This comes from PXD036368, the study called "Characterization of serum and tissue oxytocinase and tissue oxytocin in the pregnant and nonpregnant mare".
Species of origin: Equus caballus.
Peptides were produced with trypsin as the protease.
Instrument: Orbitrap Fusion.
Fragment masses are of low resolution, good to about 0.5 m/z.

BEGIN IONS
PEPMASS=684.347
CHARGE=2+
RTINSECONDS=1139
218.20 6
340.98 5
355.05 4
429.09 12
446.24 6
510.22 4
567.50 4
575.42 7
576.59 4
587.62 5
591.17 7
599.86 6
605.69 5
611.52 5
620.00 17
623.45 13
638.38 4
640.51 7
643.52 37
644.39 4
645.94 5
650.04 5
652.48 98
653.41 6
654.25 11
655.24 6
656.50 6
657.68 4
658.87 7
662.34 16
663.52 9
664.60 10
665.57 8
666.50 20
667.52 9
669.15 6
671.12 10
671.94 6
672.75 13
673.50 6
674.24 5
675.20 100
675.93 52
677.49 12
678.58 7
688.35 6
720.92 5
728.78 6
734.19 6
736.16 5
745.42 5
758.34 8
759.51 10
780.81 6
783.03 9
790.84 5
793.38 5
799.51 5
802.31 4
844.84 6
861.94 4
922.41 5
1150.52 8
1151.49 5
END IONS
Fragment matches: 218.20 is y2 +AK, 446.24 is y4 +VE, 575.42 is y5 +E, 688.35 is y6 +L, 620.00 is y11^2, 793.38 is b7, 922.41 is b8 +E, 1150.52 is b10 +VE, 429.09 is y4-17, 799.51 is y7-17, 662.34 is b6-18, 675.20 is p-18^2, 663.52 is b6-18 iso1, 1151.49 is b10 iso1
Candidates:
#1 EGFAM[Oxidation]KLEVEAK | secure, 99%
Modifications: oxidation on M5 | Elemental formula: C60H98N14O20S | Matched intensity: 29% | Bonds covered: 5 of 11 | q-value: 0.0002 | Protein: Alpha-2-macroglobulin (A2M, F6RI47) | Species: Equus caballus | Residues whose order the peaks leave open: G2-K6, V9-E10, A11-K12